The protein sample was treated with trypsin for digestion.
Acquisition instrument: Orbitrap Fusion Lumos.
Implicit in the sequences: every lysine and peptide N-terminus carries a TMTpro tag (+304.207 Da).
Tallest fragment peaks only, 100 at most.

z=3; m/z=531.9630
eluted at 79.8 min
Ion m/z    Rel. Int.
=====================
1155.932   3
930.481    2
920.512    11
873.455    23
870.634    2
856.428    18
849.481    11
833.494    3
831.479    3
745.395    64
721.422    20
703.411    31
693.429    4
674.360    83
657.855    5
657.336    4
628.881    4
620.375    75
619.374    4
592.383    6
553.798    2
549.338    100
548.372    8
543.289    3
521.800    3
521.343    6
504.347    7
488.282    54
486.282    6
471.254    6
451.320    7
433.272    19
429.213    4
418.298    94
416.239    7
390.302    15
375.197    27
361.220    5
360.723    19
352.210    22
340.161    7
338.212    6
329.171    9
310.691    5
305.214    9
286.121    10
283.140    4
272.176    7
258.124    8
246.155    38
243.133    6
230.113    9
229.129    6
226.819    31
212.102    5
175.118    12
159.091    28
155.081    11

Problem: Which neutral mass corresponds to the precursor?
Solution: Subtract 1.00728 from the m/z and multiply the result by 3: 1592.867 Da.

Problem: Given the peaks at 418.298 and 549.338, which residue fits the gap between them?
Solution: The gap comes to 131.040. The residue that fits is methionine (M), residue mass 131.040.

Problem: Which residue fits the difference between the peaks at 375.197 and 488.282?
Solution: The spacing comes out at 113.085. That corresponds to leucine or isoleucine (L/I), residue mass 113.084.

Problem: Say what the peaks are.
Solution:
- 549.338: b2
- 418.298: b1
- 674.360: y5
- 620.375: b3
- 745.395: y6
- 488.282: y4
- 246.155: y2
- 703.411: b4-H2O
- 159.091: imm W
- 375.197: y3
- 873.455: y7
- 721.422: b4
- 856.428: y7-NH3
- 390.302: a1
- 175.118: y1
- 920.512: b6
- 849.481: b5
- 305.214: cleaved tag
- 230.113: internal-TQ
- 329.171: y5-NH3^2+
- 258.124: internal-AW
- 592.383: a3
- 229.129: y2-NH3
- 243.133: internal-LE
- 471.254: y4-NH3
- 521.343: a2
- 212.102: internal-TQ-H2O
- 429.213: internal-WLE
- 693.429: a4
- 657.336: y5-NH3

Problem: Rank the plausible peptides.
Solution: {"LMATQAWLEAR": "99%"}

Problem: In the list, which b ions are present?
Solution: b1, b2, b3, b4, b5 and b6.

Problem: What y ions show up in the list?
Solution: y1, y2, y3, y4, y5, y6 and y7.